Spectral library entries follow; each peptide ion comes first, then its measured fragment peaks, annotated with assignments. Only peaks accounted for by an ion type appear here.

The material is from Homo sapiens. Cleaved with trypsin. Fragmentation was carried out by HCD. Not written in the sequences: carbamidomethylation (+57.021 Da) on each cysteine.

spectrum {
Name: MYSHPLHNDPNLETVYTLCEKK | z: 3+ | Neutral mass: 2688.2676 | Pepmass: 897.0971
No.,peak_mz,Int.,Annotation
1,104.053,12,immonium M
2,110.071,48,immonium H
3,129.102,30,y1-H2O
4,133.043,17,immonium C(cam)
5,136.076,27,immonium Y
6,197.103,11,internal-SH-CO
7,212.102,27,internal-PN
8,225.098,16,internal-SH
9,267.116,37,a2
10,275.208,24,y2
11,295.112,13,b2
12,325.186,6,internal-PNL
13,454.228,14,internal-PNLE
14,491.208,28,a4
15,501.187,13,b4-H2O
16,519.200,33,b4
17,548.236,33,b9^2+
18,564.279,25,y4
19,577.275,29,internal-PLHND
20,653.785,79,b11^2+
21,677.362,13,y5
22,683.355,13,y11-H2O^2+
23,710.327,44,b12^2+
24,729.332,11,b6
25,774.849,43,b13^2+
26,778.413,40,y6
27,797.909,24,y13^2+
28,816.363,52,b14-H2O^2+
29,865.901,13,b15-H2O^2+
30,866.395,32,b7
31,891.417,26,precursor-NH3^3+
32,941.475,100,y7
33,1040.531,35,y8
34,1086.039,20,y18^2+
35,1086.538,31,y18^2+ iso1
36,1095.469,68,b9
37,1141.588,64,y9
38,1252.617,16,y10-H2O
39,1270.636,46,y10
40,1383.710,16,y11
41,1594.804,12,y13
42,1595.802,13,y13 iso1
}
Chance of being right: 99%

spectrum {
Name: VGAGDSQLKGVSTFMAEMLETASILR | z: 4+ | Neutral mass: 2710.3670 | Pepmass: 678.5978
No.,peak_mz,Int.,Annotation
1,101.071,6,immonium Q
2,102.055,26,immonium E
3,104.053,50,immonium M
4,120.081,40,immonium F
5,129.102,13,a2
6,145.097,5,internal-TA-CO
7,157.097,14,b2
8,173.092,3,internal-TA
9,175.118,24,y1
10,201.086,17,internal-AE
11,201.123,7,internal-SI
12,215.138,5,internal-LE-CO
13,217.136,9,internal-ML-CO
14,228.134,7,b3
15,242.113,11,internal-TAS-H2O
16,242.150,5,internal-QL
17,243.133,13,internal-LE
18,245.132,6,internal-ML
19,249.122,3,internal-TF
20,260.124,7,internal-TAS
21,271.176,8,y2-NH3
22,288.203,16,y2
23,332.128,9,internal-MAE
24,400.181,8,b5
25,401.286,10,y3
26,488.318,53,y4
27,506.774,3,b11^2+
28,559.355,44,y5
29,591.807,6,b13-H2O^2+
30,600.808,3,b13^2+
31,615.269,5,b7
32,660.405,84,y6
33,665.841,8,b14-NH3^2+
34,674.347,17,b14^2+
35,700.360,5,a8
36,728.346,10,b8
37,730.861,3,b15-H2O^2+
38,739.866,11,b15^2+
39,771.436,18,y7-H2O
40,775.383,17,b16^2+
41,789.444,100,y7
42,831.400,6,b17-NH3^2+
43,839.909,26,b17^2+
44,856.437,6,b9
45,884.514,11,y8-H2O
46,902.529,46,y8
47,913.465,9,b10
48,1012.536,13,b11
49,1015.542,6,y9-H2O
50,1033.562,18,y9
51,1162.615,10,y10
52,1200.605,5,b13
53,1233.637,5,y11
54,1347.666,7,b14
}
Chance of being right: 99%

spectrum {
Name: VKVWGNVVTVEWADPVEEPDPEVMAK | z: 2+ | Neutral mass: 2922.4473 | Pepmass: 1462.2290
No.,peak_mz,Int.,Annotation
1,129.102,8,y1-H2O
2,218.148,3,y2
3,227.101,4,internal-EP
4,228.169,3,b2
5,326.170,10,internal-PVE
6,349.190,14,y3
7,439.180,3,internal-EPDP
8,448.257,8,y4
9,455.212,3,internal-PVEE
10,457.215,10,internal-VWGN
11,471.266,2,internal-KVWG
12,513.316,4,b4
13,538.247,2,internal-PDPEV
14,667.356,3,b6-NH3
15,674.352,100,y6
16,684.377,8,b6
17,766.417,7,b7-NH3
18,783.453,21,b7
19,789.388,3,y7
20,865.484,7,b8-NH3
21,882.513,20,b8
22,886.429,50,y8
23,965.548,3,b9-H2O
24,966.546,3,b9-NH3
25,983.566,13,b9
26,997.447,3,y9-H2O
27,1015.469,12,y9
28,1064.620,7,b10-H2O
29,1082.641,23,b10
30,1144.500,10,y10
31,1211.681,17,b11
32,1340.638,74,y12
33,1348.637,2,y24^2+
34,1453.207,8,precursor-H2O^2+
35,1455.668,15,y13
36,1468.786,11,b13
37,1526.700,13,y14
38,1583.816,39,b14
39,1712.782,14,y15
40,1841.820,11,y16
41,1908.967,3,b17
42,1940.861,6,y17
43,2041.943,12,y18
44,2141.022,6,y19
45,2250.091,11,b20
46,2251.105,20,b20 iso1
}
Chance of being right: 99%